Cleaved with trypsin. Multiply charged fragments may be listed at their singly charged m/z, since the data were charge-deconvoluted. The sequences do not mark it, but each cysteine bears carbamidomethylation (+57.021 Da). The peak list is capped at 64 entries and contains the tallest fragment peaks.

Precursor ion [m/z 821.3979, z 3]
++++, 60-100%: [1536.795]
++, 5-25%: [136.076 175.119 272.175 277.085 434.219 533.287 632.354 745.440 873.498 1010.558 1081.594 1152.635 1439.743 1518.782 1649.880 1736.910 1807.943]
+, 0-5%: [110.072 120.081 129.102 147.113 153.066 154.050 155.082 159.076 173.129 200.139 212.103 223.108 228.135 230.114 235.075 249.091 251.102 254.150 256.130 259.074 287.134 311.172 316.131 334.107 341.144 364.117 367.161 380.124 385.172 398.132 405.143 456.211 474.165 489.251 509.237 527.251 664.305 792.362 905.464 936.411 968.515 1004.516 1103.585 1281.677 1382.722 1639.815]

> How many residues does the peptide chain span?
Residues: 23.

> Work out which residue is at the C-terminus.
Arginine (R)

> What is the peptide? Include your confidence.
YSM[+15.9949]EGAASLPGTEAAHQLVVCVR
Certainty: 0.99

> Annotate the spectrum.
110.072 imm H, 136.076 imm Y, 155.082 internal PG, 159.076 internal AS, 175.119 y1, 212.103 internal AAS-H2O, 223.108 a2, 230.114 internal AAS, 235.075 internal SM[+15.9949], 249.091 internal M[+15.9949]E-CO, 251.102 b2, 256.130 internal PGT, 259.074 internal M[+15.9949]E-H2O, 277.085 internal M[+15.9949]E, 287.134 internal GAAS, 334.107 internal M[+15.9949]EG, 364.117 internal SM[+15.9949]E, 380.124 b3-H2O, 385.172 internal PGTE, 405.143 internal M[+15.9949]EGA, 434.219 y3, 456.211 internal PGTEA, 533.287 y4, 632.354 y5, 745.440 y6, 873.498 y7, 968.515 y19^2, 1010.558 y8, 1081.594 y9, 1152.635 y10, 1281.677 y11, 1382.722 y12, 1439.743 y13, 1518.782 y14-H2O, 1536.795 y14, 1649.880 y15, 1736.910 y16, 1807.943 y17

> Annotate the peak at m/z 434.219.
m/z 434.219, ion y3, the last 3 residues (CVR), charge 1+.

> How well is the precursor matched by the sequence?
We calculate m/z 821.3983, so the error is -0.5 ppm.